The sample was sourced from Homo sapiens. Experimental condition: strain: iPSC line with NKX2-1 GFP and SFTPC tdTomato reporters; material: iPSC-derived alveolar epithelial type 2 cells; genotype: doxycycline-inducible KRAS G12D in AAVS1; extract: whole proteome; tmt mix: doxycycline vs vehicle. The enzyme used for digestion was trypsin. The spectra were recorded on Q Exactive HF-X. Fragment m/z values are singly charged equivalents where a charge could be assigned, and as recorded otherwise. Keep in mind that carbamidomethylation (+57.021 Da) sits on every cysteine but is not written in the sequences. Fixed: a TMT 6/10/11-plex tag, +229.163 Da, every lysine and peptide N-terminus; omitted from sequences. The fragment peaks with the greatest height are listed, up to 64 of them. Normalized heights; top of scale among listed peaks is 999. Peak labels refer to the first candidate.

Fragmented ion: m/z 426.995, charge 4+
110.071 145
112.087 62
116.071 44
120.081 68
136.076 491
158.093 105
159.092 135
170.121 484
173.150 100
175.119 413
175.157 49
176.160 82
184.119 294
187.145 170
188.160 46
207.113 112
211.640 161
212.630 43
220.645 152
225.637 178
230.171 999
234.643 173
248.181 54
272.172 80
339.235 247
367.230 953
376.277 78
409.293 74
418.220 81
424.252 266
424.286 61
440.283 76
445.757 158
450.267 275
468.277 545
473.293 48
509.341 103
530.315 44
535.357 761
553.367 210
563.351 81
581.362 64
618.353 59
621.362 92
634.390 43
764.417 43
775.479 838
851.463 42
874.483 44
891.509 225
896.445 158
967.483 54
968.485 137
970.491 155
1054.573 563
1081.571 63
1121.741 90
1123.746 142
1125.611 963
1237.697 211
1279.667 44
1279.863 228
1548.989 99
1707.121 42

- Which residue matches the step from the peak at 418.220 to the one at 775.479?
  That is a gap of 357.259, so it matches lysine (K) with a TMT 6/10/11-plex tag (residue mass 357.258).

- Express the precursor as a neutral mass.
  A neutral mass of 1703.951 Da follows from (m/z − 1.00728) × 4.

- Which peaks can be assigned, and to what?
  175.119 y1 +R; 418.220 y3 +GW; 775.479 y4 +K; 445.757 y5^2 +D; 1237.697 y8 +LAY; 367.230 b1 +H; 184.119 b1^2; 468.277 b2 +T; 234.643 b2^2; 581.362 b3 +L; 158.093 y1-NH3; 450.267 b2-H2O; 225.637 b2-H2O^2; 563.351 b3-H2O; 634.390 b4-H2O; 339.235 a1; 440.283 a2; 553.367 a3; 473.293 internal DK; 530.315 internal DKG; 110.071 immonium H; 112.087 immonium R-NH3; 136.076 immonium Y; 159.092 immonium W; 230.171 intact tag

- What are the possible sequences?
  HTLAYDKGWR (confident)

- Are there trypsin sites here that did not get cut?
  1 skipped, after K7.